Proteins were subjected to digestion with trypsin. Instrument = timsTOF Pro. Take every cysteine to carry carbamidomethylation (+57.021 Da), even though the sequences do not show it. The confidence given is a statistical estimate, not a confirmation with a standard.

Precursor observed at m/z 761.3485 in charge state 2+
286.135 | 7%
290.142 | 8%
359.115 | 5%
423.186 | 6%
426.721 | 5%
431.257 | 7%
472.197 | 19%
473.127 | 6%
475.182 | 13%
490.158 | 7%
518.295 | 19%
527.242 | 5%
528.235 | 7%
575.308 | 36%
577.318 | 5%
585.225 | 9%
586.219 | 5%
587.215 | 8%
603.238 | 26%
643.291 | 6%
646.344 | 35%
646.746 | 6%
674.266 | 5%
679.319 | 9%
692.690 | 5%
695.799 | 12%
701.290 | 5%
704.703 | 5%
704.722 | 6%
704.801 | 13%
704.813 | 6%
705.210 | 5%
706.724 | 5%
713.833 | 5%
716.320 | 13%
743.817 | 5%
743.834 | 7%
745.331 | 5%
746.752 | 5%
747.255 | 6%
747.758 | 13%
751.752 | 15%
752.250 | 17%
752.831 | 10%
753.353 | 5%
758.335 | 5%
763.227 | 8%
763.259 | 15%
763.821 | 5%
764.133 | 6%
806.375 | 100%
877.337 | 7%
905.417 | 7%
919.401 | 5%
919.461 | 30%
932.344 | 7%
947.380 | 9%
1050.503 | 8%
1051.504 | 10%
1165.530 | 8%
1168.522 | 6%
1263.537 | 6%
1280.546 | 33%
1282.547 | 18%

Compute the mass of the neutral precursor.
Multiplying (m/z − 1.00728) by 2 gives a neutral mass of 1520.682 Da.

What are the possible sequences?
1. IQDDMICAGSVQGK - 99%

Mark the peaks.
[(806.375, "y8"), (575.308, "y6"), (646.344, "y7"), (1280.546, "y12"), (919.461, "y9"), (603.238, "b5"), (472.197, "b4"), (518.295, "y5"), (716.320, "b6"), (475.182, "int. DDMI"), (695.799, "y13-H2O++"), (752.831, "prec-NH3++"), (1051.504, "y10 M+1"), (585.225, "b5-H2O"), (947.380, "b8"), (1050.503, "y10"), (1165.530, "y11"), (490.158, "int. QDDM"), (431.257, "y4"), (1263.537, "y12-NH3"), (704.813, "y13++"), (359.115, "int. QDD"), (586.219, "b5-NH3")]

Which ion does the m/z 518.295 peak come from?
The peak at m/z 518.295 comes from y5, that is, the last 5 residues (SVQGK), charge 1+.

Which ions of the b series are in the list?
b4, b5, b6 and b8.